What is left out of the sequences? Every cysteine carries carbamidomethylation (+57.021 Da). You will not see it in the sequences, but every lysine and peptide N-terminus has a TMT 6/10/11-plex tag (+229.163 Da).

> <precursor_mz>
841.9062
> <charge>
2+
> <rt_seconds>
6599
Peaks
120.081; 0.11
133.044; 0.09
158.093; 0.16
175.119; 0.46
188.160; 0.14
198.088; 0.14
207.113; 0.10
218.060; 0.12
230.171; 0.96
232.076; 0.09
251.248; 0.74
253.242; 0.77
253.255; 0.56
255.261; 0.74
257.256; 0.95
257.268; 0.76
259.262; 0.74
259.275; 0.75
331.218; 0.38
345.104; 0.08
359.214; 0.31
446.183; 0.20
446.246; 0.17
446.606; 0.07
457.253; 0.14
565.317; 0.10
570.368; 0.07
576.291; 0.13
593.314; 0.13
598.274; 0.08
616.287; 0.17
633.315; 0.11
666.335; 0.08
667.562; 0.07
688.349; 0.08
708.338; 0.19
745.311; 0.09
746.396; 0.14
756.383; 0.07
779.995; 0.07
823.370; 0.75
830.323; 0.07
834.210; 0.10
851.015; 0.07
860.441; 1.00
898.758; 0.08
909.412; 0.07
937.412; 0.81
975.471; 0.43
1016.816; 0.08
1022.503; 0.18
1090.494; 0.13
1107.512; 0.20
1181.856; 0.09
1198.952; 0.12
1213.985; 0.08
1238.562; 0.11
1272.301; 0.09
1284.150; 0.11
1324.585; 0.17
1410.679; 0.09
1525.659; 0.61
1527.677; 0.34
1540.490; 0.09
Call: ESFDDNIGIGCAR (prob. 0.99)
Mods: only the fixed ones | Molecular formula: C67[13C]4H112N19[15N]O25S | Precursor mass error: +2.7 ppm | Cleavages seen: 9 of 12 | Protein match: Vang-like protein (MGAL_10B017158, A0A8B6HGK5) | Location: 112-124 | Order taken from the database: I9-A12
Peak identities:
175.119: y1
576.291: y5
633.315: y6
746.396: y7
860.441: y8
975.471: y9
1090.494: y10
1324.585: y12
359.214: b1
446.246: b2
593.314: b3
708.338: b4
823.370: b5
937.412: b6
1107.512: b8
158.093: y1-NH3
446.183: y4-NH3
616.287: y6-NH3
331.218: a1
565.317: a3
909.412: a6
345.104: internal DDN
120.081: imm. F
133.044: imm. C(cam)
230.171: tag ion

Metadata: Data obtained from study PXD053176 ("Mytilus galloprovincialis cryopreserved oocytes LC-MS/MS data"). Taxonomy: Mytilus galloprovincialis. Sample details: material: oocytes; multiplexed conditions: seawater control, DMSO 1.5 M, ethylene glycol 1.5 M, each cryoprotectant with flash freezing or monitored slow freezing; fraction: 2. Proteins were proteolysed with trypsin. Acquired on LTQ Orbitrap Elite.